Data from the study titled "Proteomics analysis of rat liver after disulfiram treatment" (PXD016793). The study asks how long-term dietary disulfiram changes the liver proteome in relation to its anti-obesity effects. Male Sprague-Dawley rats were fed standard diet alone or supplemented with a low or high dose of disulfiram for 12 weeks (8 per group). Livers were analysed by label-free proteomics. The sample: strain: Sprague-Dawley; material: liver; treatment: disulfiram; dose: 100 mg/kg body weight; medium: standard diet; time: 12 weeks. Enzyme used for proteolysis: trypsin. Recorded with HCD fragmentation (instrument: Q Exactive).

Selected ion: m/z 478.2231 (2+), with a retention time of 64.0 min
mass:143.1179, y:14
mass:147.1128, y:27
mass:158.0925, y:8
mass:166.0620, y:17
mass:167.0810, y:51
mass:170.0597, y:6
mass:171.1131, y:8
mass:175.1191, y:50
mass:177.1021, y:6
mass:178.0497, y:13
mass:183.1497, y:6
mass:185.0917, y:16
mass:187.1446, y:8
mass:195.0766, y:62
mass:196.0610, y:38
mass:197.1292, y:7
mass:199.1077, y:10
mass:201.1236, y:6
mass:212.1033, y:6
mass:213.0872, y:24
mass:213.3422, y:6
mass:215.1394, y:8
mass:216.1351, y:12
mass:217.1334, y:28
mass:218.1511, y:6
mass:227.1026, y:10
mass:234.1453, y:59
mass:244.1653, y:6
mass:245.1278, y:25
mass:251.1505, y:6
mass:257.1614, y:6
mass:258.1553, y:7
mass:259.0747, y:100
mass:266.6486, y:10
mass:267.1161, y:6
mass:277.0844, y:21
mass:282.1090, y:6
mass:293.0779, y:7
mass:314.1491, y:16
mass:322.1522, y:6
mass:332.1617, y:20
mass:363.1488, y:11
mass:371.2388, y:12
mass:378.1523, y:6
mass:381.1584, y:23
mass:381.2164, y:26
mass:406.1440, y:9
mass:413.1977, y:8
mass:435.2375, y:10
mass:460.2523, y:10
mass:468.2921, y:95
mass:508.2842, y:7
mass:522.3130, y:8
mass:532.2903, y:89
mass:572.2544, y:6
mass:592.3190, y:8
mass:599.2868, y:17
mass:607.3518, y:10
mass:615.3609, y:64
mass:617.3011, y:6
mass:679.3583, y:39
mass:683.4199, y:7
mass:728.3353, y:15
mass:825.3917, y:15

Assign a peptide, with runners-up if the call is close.
EM[Oxidation]FPLM[Oxidation]R
Est. probability: 0.99

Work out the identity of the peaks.
  158.09 y1-NH3
  175.12 y1
  213.09 b2-CH4SO
  258.16 y2-CH4SO
  259.07 b2-H2O
  266.65 y4²⁺
  277.08 b2
  322.15 y2
  371.24 y3-CH4SO
  406.14 b3-H2O
  435.24 y3
  468.29 y4-CH4SO
  532.29 y4
  615.36 y5-CH4SO
  679.36 y5

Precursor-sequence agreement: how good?
Calc. m/z 478.2224, error +1.4 ppm.

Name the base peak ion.
m/z 259.0747 represents b2-H2O, namely the first 2 residues (EM), charge 1+ after loss of water.

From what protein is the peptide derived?
Cytochrome P450 3A18 (Cyp3a18, Q64581), residues 144 to 150.

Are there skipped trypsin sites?
None.